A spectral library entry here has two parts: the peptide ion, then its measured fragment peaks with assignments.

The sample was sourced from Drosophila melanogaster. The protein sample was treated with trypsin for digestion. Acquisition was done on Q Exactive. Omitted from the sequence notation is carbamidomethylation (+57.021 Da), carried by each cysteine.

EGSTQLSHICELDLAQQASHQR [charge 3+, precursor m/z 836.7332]
101.07: 15% "Imm-Q"
136.08: 14%
147.11: 13%
175.12: 35% "y1"
258.15: 15%
303.18: 16% "y2"
339.13: 14%
343.16: 20%
347.23: 23%
494.30: 17%
527.27: 51% "y4"
598.31: 78% "y5"
622.28: 13%
638.30: 29%
726.37: 72% "y6"
819.43: 31%
822.37: 16% "b8-H2O"
826.05: 13%
830.73: 72% "prec-H2O+++"
831.38: 14%
854.42: 75% "y7"
855.41: 18%
903.44: 58% "y15++"
911.36: 13%
925.46: 83% "y8"
948.46: 16%
989.40: 67%
1003.50: 15% "y17++"
1003.97: 13%
1038.53: 15%
1127.48: 15%
1344.86: 14%
1353.60: 17%
1452.66: 14% "b13-H2O"
1470.66: 71% "b13"
1892.91: 100% "y16"
1897.74: 13%
2017.82: 14%
2224.89: 13%
2472.17: 35%
Assignment confidence: 99%

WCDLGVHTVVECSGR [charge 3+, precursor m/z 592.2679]
110.07: 9% "Imm-H"
159.09: 19% "Imm-W"
167.08: 9%
170.06: 15%
175.12: 6% "y1"
184.11: 14%
214.10: 8%
232.11: 8%
242.10: 7%
260.11: 8%
272.17: 18%
285.01: 5%
317.13: 6%
355.07: 24%
385.19: 10%
400.23: 11%
413.18: 8%
460.25: 7%
470.21: 6%
499.30: 20%
539.22: 5%
575.31: 6%
584.32: 100%
608.24: 7% "y5"
612.38: 11%
674.34: 6%
699.41: 19%
707.31: 12% "y6"
745.39: 6%
756.44: 72%
794.86: 9% "y14++"
806.37: 6% "y7"
869.52: 9%
907.43: 11% "y8"
926.54: 59%
1026.48: 9% "y9-H2O"
1044.48: 11% "y9"
1057.57: 5%
1410.67: 6% "y13-H2O"
1428.69: 10% "y13"
Assignment confidence: 90%

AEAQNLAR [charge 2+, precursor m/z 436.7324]
102.05: 27% "Imm-E"
126.07: 6%
127.09: 3%
129.10: 19%
130.09: 6%
140.04: 3%
147.11: 9%
155.08: 22%
157.13: 18%
158.09: 4% "y1-NH3"
173.09: 73% "a2"
175.12: 41% "y1"
181.34: 4%
183.08: 6% "b2-H2O"
189.52: 4%
200.10: 7% "int AQ"
201.09: 64% "b2"
246.16: 19% "y2"
287.13: 5%
331.20: 5%
357.68: 6%
373.42: 5%
473.28: 32% "y4"
581.59: 6%
584.31: 12% "y5-NH3"
601.34: 17% "y5"
639.55: 6%
672.38: 100% "y6"
689.32: 22%
826.94: 6%
871.45: 19%
Assignment confidence: 99%

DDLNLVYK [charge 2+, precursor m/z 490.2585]
110.07: 13%
120.08: 41%
129.10: 46% "y1-H2O"
130.09: 30% "y1-NH3"
133.06: 8%
136.08: 73% "Imm-Y"
141.10: 6%
147.11: 60% "y1"
157.13: 22%
175.12: 26%
183.15: 18%
185.06: 100%
185.13: 15%
199.18: 8%
200.14: 17% "int LN-CO"
201.12: 13%
203.07: 46% "a2"
228.13: 47% "int LN"
231.06: 38% "b2"
235.14: 13%
280.13: 8%
310.18: 94% "y2"
327.20: 9% "int NLV"
341.22: 29% "int LNL"
409.25: 34% "y3"
508.29: 9%
522.33: 7% "y4"
531.29: 33%
562.29: 7%
600.35: 6%
601.33: 7%
618.35: 7%
619.35: 8% "y5-NH3"
630.35: 8%
636.37: 52% "y5"
749.45: 32% "y6"
750.46: 48%
752.36: 6%
793.42: 29%
849.41: 8%
Assignment confidence: 99%

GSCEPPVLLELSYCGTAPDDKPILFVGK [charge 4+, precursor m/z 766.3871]
129.10: 14% "y1-H2O"
133.04: 26% "Imm-C(cam)"
136.08: 28% "Imm-Y"
199.18: 9% "int LL-CO"
204.13: 22% "y2"
215.14: 11% "int LE-CO"
227.17: 9% "int LL"
243.13: 13% "int LE"
287.08: 16% "b3-H2O"
294.18: 11% "int PPV"
303.20: 14% "y3"
343.13: 12%
407.27: 14% "int PPVL"
434.13: 16% "b4"
450.27: 12% "y4"
456.21: 10% "int PDDK"
563.35: 10% "y5"
649.39: 16% "int PPVLLE"
650.39: 16%
727.31: 43% "b7"
729.41: 15% "y14++"
773.49: 25% "y7"
840.39: 56% "b8"
890.95: 35% "y16++"
934.46: 20% "y17++"
953.47: 10% "b9"
1016.61: 9% "y9"
1056.50: 11%
1082.52: 15% "b10"
1228.69: 100% "y11"
1230.68: 11%
1299.72: 13% "y12"
1458.80: 20%
1599.81: 10% "y15-H2O"
1617.83: 79% "y15"
1867.92: 51% "y17"
1981.01: 31% "y18"
1982.99: 17%
2223.12: 13% "y20"
2628.38: 33%
Assignment confidence: 99%